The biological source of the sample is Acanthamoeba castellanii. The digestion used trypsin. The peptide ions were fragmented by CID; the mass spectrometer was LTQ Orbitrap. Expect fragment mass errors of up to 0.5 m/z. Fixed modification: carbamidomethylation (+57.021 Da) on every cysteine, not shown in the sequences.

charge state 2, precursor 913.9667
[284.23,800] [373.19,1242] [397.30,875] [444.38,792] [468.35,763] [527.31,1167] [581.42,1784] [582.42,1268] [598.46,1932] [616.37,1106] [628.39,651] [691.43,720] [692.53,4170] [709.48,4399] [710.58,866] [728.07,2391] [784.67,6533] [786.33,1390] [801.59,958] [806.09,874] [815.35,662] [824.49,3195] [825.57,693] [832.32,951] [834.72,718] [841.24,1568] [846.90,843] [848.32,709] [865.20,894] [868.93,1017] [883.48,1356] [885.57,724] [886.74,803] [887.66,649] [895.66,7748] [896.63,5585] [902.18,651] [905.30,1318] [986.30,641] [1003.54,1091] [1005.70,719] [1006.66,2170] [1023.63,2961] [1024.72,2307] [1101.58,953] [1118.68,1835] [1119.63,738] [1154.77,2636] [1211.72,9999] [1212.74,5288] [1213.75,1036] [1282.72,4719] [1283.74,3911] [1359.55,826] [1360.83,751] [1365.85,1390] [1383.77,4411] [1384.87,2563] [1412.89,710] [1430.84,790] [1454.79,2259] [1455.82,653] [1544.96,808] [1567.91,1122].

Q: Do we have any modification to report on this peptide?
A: No modifications to list.

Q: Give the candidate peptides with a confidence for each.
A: CVIATAGMQADQLALHK, probability 99%

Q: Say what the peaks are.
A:
* 284.23 = y2
* 373.19 = b3
* 397.30 = y3
* 444.38 = b4
* 468.35 = y4
* 527.31 = b5-H2O
* 581.42 = y5
* 598.46 = b6-H2O
* 616.37 = b6
* 691.43 = y6-H2O
* 692.53 = y13++
* 709.48 = y6
* 710.58 = y6 isotope
* 728.07 = y14++
* 784.67 = y15++
* 786.33 = b8-H2O
* 824.49 = y7
* 825.57 = y7 isotope
* 895.66 = y8
* 896.63 = y8 isotope
* 905.30 = precursor-H2O++
* 1003.54 = b10
* 1005.70 = y9-H2O
* 1006.66 = y9-NH3
* 1023.63 = y9
* 1024.72 = y9 isotope
* 1101.58 = b11-NH3
* 1118.68 = b11
* 1119.63 = b11 isotope
* 1154.77 = y10
* 1211.72 = y11
* 1212.74 = y11 isotope
* 1282.72 = y12
* 1283.74 = y12 isotope
* 1359.55 = b13
* 1365.85 = y13-H2O
* 1383.77 = y13
* 1384.87 = y13 isotope
* 1412.89 = b14-H2O
* 1430.84 = b14
* 1454.79 = y14
* 1455.82 = y14 isotope
* 1567.91 = y15